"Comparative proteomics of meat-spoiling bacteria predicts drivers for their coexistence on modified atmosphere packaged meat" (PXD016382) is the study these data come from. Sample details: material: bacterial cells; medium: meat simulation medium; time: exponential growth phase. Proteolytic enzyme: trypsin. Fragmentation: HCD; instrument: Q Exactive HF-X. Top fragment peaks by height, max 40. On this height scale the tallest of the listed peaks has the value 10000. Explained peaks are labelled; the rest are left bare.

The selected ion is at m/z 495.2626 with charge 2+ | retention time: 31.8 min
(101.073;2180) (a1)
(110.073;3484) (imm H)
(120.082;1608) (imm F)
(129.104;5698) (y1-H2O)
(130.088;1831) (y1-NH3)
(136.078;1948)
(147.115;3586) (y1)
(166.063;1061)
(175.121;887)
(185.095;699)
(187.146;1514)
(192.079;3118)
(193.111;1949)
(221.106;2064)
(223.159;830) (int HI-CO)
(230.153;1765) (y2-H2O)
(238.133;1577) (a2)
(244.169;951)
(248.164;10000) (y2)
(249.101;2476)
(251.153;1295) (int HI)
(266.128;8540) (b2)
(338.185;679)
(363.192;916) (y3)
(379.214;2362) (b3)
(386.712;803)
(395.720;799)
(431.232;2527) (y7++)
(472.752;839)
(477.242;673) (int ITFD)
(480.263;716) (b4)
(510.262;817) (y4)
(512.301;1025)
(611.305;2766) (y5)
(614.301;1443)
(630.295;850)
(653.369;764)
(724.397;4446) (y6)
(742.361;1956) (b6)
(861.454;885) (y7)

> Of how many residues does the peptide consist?
Length: 8 residues.

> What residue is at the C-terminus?
It is lysine (K).

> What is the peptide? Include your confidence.
(cam)-AHITFDTK
Confidence: 85%